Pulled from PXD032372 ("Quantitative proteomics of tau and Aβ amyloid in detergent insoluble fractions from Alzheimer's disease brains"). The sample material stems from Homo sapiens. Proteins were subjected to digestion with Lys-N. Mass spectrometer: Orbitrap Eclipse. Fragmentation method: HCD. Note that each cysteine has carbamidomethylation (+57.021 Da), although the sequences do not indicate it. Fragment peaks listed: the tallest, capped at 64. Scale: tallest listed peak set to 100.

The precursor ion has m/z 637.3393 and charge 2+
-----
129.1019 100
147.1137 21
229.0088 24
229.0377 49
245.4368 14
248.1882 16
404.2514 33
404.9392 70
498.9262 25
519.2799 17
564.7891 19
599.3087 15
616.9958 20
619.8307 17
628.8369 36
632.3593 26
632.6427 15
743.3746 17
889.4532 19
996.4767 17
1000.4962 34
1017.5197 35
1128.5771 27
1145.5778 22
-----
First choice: KQQQELDGSLK
Match confidence: secure, 99%
Share of listed intensity explained: 55%
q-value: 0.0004
Protein: STE20-like serine/threonine-protein kinase (SLK, Q9H2G2)
Protein's organism: Homo sapiens
Measured neutral mass: 1272.664 Da
Fragment annotation: 129.10 = y1-H2O, 147.11 = y1, 404.25 = y4, 519.28 = y5, 564.79 = y10-NH3^2, 628.84 = precursor-NH3^2, 632.36 = y6, 889.45 = y8, 996.48 = b9-H2O, 1000.50 = y9-NH3, 1017.52 = y9, 1145.58 = y10